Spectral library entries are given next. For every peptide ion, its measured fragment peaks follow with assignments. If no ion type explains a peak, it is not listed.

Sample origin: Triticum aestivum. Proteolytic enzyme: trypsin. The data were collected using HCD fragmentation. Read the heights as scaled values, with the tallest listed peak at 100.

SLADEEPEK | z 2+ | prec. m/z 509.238
  peak 817.359 29 [y(7)]
  peak 746.320 10 [y(6)]
  peak 631.294 8 [y(5)]
  peak 502.251 5 [y(4)]
  peak 484.241 4 [y(4)-H2O]
  peak 445.159 1 [int(ADEE)]
  peak 374.120 1 [int(DEE)]
  peak 373.209 40 [y(3)]
  peak 355.200 3 [y(3)-H2O]
  peak 316.114 3 [int(ADE)]
  peak 276.157 3 [y(2)]
  peak 258.146 2 [y(2)-H2O]
  peak 245.079 1 [int(DE)]
  peak 227.103 7 [int(EP)]
  peak 201.124 22 [b(2)]
  peak 199.109 2 [int(EP-CO)]
  peak 187.072 3 [int(AD)]
  peak 185.129 1 [int(LA)]
  peak 173.129 100 [a(2)]
  peak 157.134 3 [int(LA-CO)]
  peak 147.113 9 [y(1)]
  peak 130.087 4 [y(1)-NH3]
  peak 129.102 6 [y(1)-H2O]
Chance of being right: 0.99